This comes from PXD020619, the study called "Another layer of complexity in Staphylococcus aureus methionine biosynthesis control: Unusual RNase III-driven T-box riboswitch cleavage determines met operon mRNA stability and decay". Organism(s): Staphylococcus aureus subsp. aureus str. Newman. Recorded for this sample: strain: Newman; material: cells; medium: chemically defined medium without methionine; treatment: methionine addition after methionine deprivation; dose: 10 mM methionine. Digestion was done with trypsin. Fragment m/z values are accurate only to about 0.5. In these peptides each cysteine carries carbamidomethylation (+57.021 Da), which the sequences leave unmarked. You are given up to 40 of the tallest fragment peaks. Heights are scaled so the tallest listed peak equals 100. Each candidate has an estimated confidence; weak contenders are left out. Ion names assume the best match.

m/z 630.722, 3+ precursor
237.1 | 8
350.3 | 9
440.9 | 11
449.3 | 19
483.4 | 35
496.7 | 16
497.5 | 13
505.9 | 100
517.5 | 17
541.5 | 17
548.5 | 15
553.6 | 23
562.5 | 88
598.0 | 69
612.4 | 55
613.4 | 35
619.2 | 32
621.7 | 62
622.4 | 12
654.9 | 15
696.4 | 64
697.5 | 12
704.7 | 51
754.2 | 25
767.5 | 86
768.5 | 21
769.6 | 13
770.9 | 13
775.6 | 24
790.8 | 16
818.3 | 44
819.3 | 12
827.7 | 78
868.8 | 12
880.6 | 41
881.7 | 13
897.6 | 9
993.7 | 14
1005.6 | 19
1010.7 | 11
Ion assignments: 483.4 y4, 696.4 y6, 767.5 y7, 880.6 y8, 993.7 y9, 770.9 y14++, 827.7 y15++, 237.1 b2, 350.3 b3, 897.6 b8, 449.3 b8++, 1010.7 b9, 505.9 b9++, 562.5 b10++, 704.7 b13++, 754.2 b14++, 818.3 b15++, 868.8 b16++, 553.6 b10-H2O++, 598.0 b11++ or y16+++, 697.5 y6 isotope, 768.5 y7 isotope, 881.7 y8 isotope
Ranked matches:
1. VHLK(+8)PSVQLIANVVQTK(+8) - confident
Chemical formula: C73[13C]12H148N20[15N]4O23 | Monoisotopic mass: 1889.1433 Da | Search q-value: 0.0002 | Protein: Alanine racemase (alr, A6QIR5) | Position in protein: 239-255 | Measured neutral mass: 1889.144 Da